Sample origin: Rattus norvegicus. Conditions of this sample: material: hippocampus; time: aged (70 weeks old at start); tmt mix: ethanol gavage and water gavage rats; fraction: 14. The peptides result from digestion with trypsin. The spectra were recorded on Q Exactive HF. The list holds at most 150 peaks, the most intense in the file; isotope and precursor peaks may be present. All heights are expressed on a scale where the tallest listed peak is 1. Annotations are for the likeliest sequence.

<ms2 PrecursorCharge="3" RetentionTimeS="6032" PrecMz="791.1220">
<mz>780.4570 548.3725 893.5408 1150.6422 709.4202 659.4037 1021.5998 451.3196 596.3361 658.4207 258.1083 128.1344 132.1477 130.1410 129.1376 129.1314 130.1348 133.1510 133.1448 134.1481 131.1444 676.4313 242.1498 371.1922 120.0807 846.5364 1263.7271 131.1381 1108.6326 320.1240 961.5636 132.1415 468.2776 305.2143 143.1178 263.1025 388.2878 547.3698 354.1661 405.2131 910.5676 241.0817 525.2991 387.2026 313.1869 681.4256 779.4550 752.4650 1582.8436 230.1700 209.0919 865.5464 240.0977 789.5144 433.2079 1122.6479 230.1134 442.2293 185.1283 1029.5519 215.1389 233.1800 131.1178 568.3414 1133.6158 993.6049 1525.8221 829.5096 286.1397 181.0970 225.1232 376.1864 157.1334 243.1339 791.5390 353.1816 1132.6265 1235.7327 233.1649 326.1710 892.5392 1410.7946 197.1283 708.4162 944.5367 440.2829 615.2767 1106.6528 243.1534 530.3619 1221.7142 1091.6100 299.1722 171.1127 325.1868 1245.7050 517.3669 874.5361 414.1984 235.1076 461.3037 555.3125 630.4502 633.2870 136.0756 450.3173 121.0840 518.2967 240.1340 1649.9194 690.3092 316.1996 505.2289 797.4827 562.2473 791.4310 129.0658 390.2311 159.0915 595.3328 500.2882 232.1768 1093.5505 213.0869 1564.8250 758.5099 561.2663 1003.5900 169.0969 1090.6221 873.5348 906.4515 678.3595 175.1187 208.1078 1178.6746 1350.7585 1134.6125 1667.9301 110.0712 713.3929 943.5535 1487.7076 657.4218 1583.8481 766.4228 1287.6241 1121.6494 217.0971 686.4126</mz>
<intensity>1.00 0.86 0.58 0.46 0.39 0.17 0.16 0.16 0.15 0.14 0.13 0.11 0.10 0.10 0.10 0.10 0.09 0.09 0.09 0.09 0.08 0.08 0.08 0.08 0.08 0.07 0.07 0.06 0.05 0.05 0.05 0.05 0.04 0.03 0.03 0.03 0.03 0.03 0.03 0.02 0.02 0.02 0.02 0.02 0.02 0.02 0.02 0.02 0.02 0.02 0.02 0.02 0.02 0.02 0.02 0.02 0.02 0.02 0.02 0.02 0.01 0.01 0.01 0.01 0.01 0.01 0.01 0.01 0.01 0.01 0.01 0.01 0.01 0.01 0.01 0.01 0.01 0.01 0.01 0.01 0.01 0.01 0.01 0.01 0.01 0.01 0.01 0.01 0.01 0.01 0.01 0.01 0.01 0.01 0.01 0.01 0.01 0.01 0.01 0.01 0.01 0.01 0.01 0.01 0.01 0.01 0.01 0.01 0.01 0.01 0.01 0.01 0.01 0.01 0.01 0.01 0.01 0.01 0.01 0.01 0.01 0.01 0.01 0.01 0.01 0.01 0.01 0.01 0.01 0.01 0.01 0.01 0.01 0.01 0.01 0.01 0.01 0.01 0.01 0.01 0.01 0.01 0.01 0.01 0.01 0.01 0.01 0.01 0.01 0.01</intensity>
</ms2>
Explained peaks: 451.3196 = y1 +K[+304.2071]; 548.3725 = y2 +P; 676.4313 = y3 +Q; 789.5144 = y4 +I; 846.5364 = y5 +G; 961.5636 = y6 +D; 1108.6326 = y7 +F; 1221.7142 = y8 +I; 1350.7585 = y9 +E; 468.2776 = b1 +[+304.2071]-Y; 525.2991 = b2 +G; 596.3361 = b3 +A; 709.4202 = b4 +L; 780.4570 = b5 +A; 893.5408 = b6 +L; 1021.5998 = b7 +Q; 1150.6422 = b8 +E; 1263.7271 = b9 +I; 1410.7946 = b10 +F; 1525.8221 = b11 +D; 1582.8436 = b12 +G; 530.3619 = y2-H2O; 658.4207 = y3-H2O; 659.4037 = y3-NH3; 829.5096 = y5-NH3; 943.5535 = y6-H2O; 944.5367 = y6-NH3; 1090.6221 = y7-H2O; 1091.6100 = y7-NH3; 1003.5900 = b7-H2O; 1132.6265 = b8-H2O; 1133.6158 = b8-NH3; 1245.7050 = b9-H2O; 1564.8250 = b12-H2O; 440.2829 = a1; 568.3414 = a3; 681.4256 = a4; 752.4650 = a5; 865.5464 = a6; 993.6049 = a7; 1122.6479 = a8; 1235.7327 = a9; 129.0658 = int GA; 143.1178 = int GI-CO; 157.1334 = int AL-CO; 171.1127 = int GI; 185.1283 = int AL; 215.1389 = int EI-CO; 225.1232 = int EI-H2O; 230.1134 = int QE-CO; 235.1076 = int FD-CO; 240.0977 = int QE-H2O; 242.1498 = int LQ; 243.1339 = int EI; 258.1083 = int QE; 263.1025 = int FD; 286.1397 = int DGI; 299.1722 = int GIQ; 313.1869 = int ALQ; 320.1240 = int FDG; 353.1816 = int LQE-H2O; 371.1922 = int LQE; 376.1864 = int IFD; 414.1984 = int DGIQ; 433.2079 = int IFDG; 442.2293 = int ALQE; 505.2289 = int EIFD; 120.0807 = imm F; 136.0756 = imm Y; 305.2143 = cleaved tag; 128.1344 = tag reporter; 129.1314 = tag reporter; 129.1376 = tag reporter; 130.1348 = tag reporter; 130.1410 = tag reporter; 131.1381 = tag reporter; 131.1444 = tag reporter; 132.1415 = tag reporter; 132.1477 = tag reporter; 133.1448 = tag reporter; 133.1510 = tag reporter; 134.1481 = tag reporter; 121.0840 = imm F 13C; 243.1534 = int LQ 13C; 1134.6125 = b8-NH3 13C; 1583.8481 = b12 13C
Candidates:
  [+304.2071]-YGALALQEIFDGIQPK[+304.2071] | high
Modifications: a TMTpro tag on the N-terminus and a TMTpro tag on K16
Precursor error: -0.1 ppm
Share of listed intensity explained: 92%
Cleavages seen: 15 of 15
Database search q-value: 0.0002
Protein's organism: Rattus norvegicus
Observed mass: 2370.344 Da
Residues the ladder does not order: none